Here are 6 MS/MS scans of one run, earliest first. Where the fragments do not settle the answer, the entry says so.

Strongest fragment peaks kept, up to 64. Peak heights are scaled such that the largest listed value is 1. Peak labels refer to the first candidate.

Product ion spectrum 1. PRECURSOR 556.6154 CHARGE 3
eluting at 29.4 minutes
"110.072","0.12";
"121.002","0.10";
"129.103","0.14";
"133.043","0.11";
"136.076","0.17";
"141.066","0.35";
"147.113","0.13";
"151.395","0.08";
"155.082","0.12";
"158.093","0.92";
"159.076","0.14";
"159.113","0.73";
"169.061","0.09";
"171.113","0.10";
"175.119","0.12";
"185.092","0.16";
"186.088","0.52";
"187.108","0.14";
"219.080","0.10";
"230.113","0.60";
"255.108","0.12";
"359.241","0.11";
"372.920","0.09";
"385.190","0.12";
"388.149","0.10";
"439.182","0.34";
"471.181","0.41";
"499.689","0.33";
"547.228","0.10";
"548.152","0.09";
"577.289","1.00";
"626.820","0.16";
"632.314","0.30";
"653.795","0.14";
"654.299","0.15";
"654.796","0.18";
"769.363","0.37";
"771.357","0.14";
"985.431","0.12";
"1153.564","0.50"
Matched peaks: y1 175.119; y6 632.314; y7 769.363; y7^2 385.190; y11 1153.564; y11^2 577.289; y12^2 626.820; b2 186.088; b2-17 169.061; b3-18 255.108; a2 158.093; internal AS-18 141.066; internal AS 159.076; internal AV 171.113; internal PS 185.092; internal ASA 230.113; immonium H 110.072
Assignment: NASAAVPSSIHGSANQR isolated at M+1
How sure: high, 90%
Neutral mass: 1666.824 Da (M+1 peak)

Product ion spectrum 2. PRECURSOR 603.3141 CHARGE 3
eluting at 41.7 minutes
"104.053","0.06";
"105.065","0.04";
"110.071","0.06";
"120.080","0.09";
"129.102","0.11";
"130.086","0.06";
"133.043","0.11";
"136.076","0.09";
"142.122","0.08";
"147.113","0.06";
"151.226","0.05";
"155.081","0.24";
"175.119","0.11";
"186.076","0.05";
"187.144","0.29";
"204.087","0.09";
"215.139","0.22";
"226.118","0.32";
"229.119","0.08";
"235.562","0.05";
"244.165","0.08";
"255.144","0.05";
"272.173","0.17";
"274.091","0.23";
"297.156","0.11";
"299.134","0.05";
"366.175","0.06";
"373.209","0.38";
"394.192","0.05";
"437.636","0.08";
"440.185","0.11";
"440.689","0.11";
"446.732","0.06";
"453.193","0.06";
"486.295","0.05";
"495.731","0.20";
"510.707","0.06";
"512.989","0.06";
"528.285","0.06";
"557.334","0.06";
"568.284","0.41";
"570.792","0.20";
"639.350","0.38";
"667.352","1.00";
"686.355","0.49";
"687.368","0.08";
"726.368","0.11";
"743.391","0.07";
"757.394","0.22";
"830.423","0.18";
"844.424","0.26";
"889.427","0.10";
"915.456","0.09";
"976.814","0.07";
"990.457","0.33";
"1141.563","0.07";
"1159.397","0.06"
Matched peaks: y1 175.119; y2 272.173; y4 528.285; y6 686.355; y7 757.394; y8 844.424; y9 915.456; y12^2 570.792; b6 568.284; b7 667.352; b10^2 446.732; y2-17 255.144; internal PGA 226.118; internal PGAA 297.156
Assignment: RDPGAAVPGAASASAQQPR isolated at M+1
How sure: very high, 99%
Protein: Lysyl oxidase homolog (LOX, A0A5F8A8E7)
Neutral mass: 1806.920 Da (M+1 peak)

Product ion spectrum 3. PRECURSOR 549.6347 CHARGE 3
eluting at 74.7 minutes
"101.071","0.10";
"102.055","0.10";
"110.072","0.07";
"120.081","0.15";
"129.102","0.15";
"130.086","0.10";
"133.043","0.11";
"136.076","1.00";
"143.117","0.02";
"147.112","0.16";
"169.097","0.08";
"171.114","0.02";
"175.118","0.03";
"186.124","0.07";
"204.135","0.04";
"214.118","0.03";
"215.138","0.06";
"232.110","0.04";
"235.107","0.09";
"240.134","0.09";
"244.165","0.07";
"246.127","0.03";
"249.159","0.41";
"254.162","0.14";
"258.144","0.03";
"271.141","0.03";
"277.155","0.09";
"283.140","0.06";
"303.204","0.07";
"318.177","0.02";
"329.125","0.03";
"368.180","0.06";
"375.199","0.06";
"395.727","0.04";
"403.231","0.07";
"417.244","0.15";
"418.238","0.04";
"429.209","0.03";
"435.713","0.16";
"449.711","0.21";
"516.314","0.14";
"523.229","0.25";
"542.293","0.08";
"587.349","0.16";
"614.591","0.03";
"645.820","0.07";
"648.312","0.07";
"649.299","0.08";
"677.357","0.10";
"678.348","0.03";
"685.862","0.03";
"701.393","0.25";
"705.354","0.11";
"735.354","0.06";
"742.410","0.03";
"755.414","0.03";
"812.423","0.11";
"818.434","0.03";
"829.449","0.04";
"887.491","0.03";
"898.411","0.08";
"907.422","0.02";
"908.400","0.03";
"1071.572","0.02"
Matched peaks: y1 147.112; y3 303.204; y4 417.244; y5 516.314; y6 587.349; y7 701.393; y8 829.449; y10 1071.572; y12^2 685.862; y13^2 742.410; b2 277.155; b5 705.354; b6 818.434; y1-18 129.102; y1-17 130.086; y8-17 812.423; y12-17^2 677.357; a2 249.159; internal AV-28 143.117; internal AV 171.114; internal VN-28 186.124; internal VN 214.118; internal VNG 271.141; internal NK[Carbamidomethyl]E 429.209; internal LNK[Carbamidomethyl]E 542.293; immonium Q 101.071; immonium E 102.055; immonium Y 136.076
Assignment: YLNK[Carbamidomethyl]EIQNAVNGVK
How sure: moderate, 70%
Alternatives: other (very low, 30%)
Neutral mass: 1645.882 Da

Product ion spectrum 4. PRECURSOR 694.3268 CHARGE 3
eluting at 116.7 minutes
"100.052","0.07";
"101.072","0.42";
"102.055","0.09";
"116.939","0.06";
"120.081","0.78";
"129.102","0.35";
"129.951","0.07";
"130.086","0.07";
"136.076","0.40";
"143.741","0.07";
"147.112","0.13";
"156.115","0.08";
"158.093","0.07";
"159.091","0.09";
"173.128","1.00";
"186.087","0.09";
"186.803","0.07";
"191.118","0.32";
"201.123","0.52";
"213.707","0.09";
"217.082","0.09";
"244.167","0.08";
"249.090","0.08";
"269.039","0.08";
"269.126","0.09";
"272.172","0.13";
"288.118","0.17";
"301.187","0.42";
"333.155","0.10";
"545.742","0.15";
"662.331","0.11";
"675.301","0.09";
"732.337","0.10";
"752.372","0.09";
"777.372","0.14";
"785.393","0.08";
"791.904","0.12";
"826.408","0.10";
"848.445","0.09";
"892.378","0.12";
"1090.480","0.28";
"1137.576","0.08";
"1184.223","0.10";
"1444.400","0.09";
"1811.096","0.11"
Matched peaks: y2 272.172; y6 662.331; y8 892.378; y10 1090.480; y10^2 545.742; b2 201.123; y1-17 158.093; a2 173.128; internal SEA 288.118; immonium E 102.055
Assignment: TVSEALLM[Oxidation]EPTDDGTTMPR isolated at M+1
How sure: moderate, 80%
Alternatives: other (very low, 20%)
Neutral mass: 2079.959 Da (M+1 peak)

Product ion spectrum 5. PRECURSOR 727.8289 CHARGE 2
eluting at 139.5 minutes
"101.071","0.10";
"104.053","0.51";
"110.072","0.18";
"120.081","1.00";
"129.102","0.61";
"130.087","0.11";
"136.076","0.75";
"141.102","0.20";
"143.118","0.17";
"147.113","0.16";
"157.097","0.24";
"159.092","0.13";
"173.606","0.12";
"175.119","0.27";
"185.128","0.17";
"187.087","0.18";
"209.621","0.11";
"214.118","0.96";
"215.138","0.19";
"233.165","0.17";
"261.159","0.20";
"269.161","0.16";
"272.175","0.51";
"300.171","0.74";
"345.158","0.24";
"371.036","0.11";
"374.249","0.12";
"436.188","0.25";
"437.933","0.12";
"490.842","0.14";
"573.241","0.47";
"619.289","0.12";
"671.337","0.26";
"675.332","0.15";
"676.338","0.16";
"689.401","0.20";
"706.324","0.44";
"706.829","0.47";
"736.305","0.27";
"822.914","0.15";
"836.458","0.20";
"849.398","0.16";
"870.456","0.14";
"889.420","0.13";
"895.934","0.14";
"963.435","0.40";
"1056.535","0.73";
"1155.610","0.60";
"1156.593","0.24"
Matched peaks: y1 147.113; y3 436.188; y4 573.241; y5 736.305; y6 849.398; y7 963.435; b1 157.097; b2 214.118; b3 345.158; y1-17 130.087; a1 129.102; immonium M 104.053; immonium H 110.072; immonium F 120.081; immonium Y 136.076
Assignment: [Carbamyl]-LGMFNIYHC[Carbamidomethyl]EK
How sure: high, 85%
Alternatives: other (very low, 15%)
Neutral mass: 1453.643 Da

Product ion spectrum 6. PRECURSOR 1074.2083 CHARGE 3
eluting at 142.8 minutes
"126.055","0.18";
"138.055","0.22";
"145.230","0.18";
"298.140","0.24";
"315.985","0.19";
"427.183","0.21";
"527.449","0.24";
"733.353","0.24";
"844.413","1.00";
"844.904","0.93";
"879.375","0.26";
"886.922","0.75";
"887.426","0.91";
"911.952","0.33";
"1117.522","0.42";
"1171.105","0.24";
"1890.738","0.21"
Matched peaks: y10 1117.522; y16^2 886.922; b3 298.140; b4 427.183; b7-18 733.353; y16^2 13C 887.426
Assignment: APEEPNIQVNALGIPVDSKEPEEVATC[Carbamidomethyl]VGR isolated at M+2
How sure: low, 55%
Alternatives: other (low, 45%)
Neutral mass: 3219.603 Da (M+2 peak)

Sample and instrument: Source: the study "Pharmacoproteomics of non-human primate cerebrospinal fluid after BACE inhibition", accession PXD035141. Source species: Macaca mulatta. The sample: material: cerebrospinal fluid. The enzyme used for digestion was trypsin. Fragmentation: HCD; instrument: Q Exactive.